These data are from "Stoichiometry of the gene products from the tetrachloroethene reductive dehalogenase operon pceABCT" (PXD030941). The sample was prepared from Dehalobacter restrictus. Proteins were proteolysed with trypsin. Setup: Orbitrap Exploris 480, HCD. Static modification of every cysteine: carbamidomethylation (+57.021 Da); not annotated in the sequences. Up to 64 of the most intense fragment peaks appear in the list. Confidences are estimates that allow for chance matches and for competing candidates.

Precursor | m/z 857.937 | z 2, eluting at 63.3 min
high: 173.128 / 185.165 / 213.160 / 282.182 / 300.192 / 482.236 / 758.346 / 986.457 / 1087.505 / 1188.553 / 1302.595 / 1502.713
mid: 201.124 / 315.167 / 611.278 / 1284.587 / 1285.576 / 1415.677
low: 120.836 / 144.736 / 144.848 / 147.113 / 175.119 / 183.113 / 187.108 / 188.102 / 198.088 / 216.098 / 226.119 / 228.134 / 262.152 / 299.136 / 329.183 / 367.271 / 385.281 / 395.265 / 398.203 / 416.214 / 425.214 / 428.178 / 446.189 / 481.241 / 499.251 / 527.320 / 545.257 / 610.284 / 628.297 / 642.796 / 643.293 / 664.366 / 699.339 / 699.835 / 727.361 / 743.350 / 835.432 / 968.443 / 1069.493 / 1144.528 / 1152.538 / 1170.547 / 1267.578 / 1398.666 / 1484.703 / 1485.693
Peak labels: 1302.60 = y11; 185.17 = a2; 1087.51 = y9; 213.16 = b2; 1188.55 = y10; 758.35 = y6; 282.18 = b3-H2O; 1502.71 = y13; 986.46 = y8; 300.19 = b3; 173.13 = internal-SI-CO; 482.24 = y4; 1285.58 = y11-NH3; 611.28 = y5; 1415.68 = y12; 201.12 = internal-SI; 315.17 = internal-SIN; 1284.59 = y11-H2O; 216.10 = internal-NT; 395.27 = b4-H2O; 1485.69 = y13-NH3; 262.15 = y2; 175.12 = y1; 228.13 = internal-IN; 187.11 = internal-VS; 643.29 = y11-NH3^2+; 1484.70 = y13-H2O; 642.80 = y11-H2O^2+; 1170.55 = y10-H2O; 416.21 = internal-SINT; 968.44 = y8-H2O; 425.21 = y3; 188.10 = internal-NT-CO; 1069.49 = y9-H2O; 1398.67 = y12-NH3; 329.18 = internal-INT; 446.19 = internal-NTTE; 527.32 = b5; 699.84 = y12-NH3^2+; 743.35 = y13-NH3^2+; 183.11 = internal-SI-H2O; 699.34 = y12-H2O^2+; 198.09 = internal-NT-H2O
Candidate peptides:
1. LVSINTTEVFEGYSR (confident)
Modifications: none
Formula: C76H119N19O26
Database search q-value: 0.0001
Source protein: Ribosome maturation factor RimP (rimP, A0A857DHE4)
Species: Dehalobacter restrictus
Neutral mass: 1713.859 Da
Stretches of unproven order: L1-V2, E8-V9